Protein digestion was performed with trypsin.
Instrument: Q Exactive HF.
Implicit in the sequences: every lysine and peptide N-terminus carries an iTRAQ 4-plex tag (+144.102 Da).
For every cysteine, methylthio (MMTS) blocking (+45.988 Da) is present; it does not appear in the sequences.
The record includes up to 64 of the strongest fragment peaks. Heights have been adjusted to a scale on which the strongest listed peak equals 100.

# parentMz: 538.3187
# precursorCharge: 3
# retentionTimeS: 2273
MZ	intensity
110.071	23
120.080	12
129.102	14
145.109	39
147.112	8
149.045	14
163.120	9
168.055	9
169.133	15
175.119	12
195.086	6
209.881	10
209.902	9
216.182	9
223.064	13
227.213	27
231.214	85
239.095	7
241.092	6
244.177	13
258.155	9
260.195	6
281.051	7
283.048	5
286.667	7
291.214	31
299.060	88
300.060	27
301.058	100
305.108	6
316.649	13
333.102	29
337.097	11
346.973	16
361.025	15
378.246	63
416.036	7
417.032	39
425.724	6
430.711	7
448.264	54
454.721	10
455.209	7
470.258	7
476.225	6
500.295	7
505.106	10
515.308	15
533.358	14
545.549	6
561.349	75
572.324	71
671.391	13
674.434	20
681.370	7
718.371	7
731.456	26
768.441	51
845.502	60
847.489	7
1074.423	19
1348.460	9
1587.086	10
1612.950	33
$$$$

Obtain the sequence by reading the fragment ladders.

Neutral precursor mass: 1611.934 Da, from m/z 538.3187 at charge 3+.

y ladder, read from the C-terminal end, beginning with water plus a proton (19.018):
y1 291.214: +272.196 = K(+144.10)
y2 378.246: +87.032 = S
y3 515.308: +137.062 = H
y4 572.324: +57.016 = G
y5 671.391: +99.067 = V
y6 768.441: +97.050 = P
Subtracting the last y ion from MH+: 844.50 = a stretch of undetermined residues

Stepping through the b ions from the N-terminus, beginning from a proton (1.007):
b1 244.177: +243.170 = V with the terminal +144.10
b3 448.264: +204.087 = a gap consistent with F + G
b4 561.349: +113.085 = L/I
b5 674.434: +113.085 = L/I
b6 731.456: +57.022 = G
b7 845.502: +114.046 = N

The steps fix V(204.087 Da)LLGNPVGHSK, where a mass stands for residues that they leave open. L stands for leucine or isoleucine, which have the same mass.

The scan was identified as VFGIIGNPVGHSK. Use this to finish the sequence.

204.087 = FG (calculated 204.090)
Total: 1611.934 Da calculated, 1611.934 Da from the precursor.

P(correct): 0.99
Peak annotations:
imm H 110.071
imm F 120.080
cleaved tag 145.109
int GH 195.086
a1 216.182
b1 244.177
y3++ 258.155
y4++ 286.667
y1 291.214
y2 378.246
b3 448.264
y8++ 470.258
y3 515.308
a4 533.358
b4 561.349
y4 572.324
y5 671.391
b5 674.434
b6 731.456
y6 768.441
b7 845.502